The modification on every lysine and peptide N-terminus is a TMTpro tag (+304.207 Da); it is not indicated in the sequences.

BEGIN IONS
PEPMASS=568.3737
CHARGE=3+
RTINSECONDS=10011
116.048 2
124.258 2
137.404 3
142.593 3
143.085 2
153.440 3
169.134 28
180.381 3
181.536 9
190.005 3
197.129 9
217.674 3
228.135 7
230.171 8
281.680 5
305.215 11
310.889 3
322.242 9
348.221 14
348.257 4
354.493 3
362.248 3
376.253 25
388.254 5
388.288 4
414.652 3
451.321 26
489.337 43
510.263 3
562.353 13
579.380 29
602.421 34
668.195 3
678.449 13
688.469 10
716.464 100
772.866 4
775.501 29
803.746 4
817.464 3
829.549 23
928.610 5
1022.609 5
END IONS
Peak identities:
b4	716.46
b2	489.34
b3	602.42
y4	775.50
y2	579.38
int(VP-CO)	169.13
y1	451.32
b1	376.25
b5	829.55
y2-NH3	562.35
y3	678.45
cleaved tag	305.22
a4	688.47
int(VP)	197.13
int(LN)	228.14
y2-NH3++	281.68
y4++	388.25
b6	928.61
a1	348.26
Proposed peptide: ALLNLVPVQK
Est. probability: 99%
Modified residues: only the fixed ones
Formula: C67[13C]14H141N15[15N]4O19
Share of listed intensity explained: 80%
Bonds covered: 9 of 9
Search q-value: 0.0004
Order not fixed by the main ion series: none

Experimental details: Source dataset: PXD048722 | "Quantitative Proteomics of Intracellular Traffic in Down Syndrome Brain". The material is from Mus musculus. Conditions of this sample: strain: Ts65Dn x B6C3F1 offspring; material: cerebral cortex synaptic fraction; extract: Triton-insoluble synaptic fraction. Proteolysis was carried out with trypsin. Mass spectrometer used: Orbitrap Fusion.